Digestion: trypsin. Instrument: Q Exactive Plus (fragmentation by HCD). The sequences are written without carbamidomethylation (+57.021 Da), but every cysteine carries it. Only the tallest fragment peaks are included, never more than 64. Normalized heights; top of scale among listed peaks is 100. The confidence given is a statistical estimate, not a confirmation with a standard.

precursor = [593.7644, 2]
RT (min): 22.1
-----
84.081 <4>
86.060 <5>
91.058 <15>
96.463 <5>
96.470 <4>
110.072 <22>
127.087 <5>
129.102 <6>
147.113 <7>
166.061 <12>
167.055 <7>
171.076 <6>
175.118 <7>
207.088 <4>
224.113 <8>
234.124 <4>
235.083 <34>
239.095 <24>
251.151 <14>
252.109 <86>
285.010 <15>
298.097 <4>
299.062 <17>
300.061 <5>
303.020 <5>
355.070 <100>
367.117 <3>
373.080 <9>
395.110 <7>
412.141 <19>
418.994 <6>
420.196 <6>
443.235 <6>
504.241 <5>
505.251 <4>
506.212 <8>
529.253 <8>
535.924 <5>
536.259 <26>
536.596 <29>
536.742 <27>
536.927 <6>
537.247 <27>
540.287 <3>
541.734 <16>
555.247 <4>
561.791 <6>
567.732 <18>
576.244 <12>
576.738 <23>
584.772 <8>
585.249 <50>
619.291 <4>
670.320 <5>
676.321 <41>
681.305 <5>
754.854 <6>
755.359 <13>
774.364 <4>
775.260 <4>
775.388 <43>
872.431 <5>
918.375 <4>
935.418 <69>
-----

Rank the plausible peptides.
NHCVGLNCGR (0.99)

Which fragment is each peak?
110.072	immonium H
175.118	y1+
224.113	a2+
235.083	b2-NH3+
252.109	b2+
298.097	int HC
395.110	b3-NH3+
412.141	b3+
506.212	y4+
536.742	y9++
537.247	y9++ 13C
585.249	precursor-NH3++
619.291	y5+
676.321	y6+
681.305	b6+
775.388	y7+
935.418	y8+

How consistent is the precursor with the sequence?
The calculated m/z comes out at 593.7638, for an error of +0.9 ppm.

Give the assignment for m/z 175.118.
Ion y1+ is the peak at m/z 175.118: the last residue (R), charge 1+.

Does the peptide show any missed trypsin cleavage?
None were missed.

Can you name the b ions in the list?
b2, b3 and b6.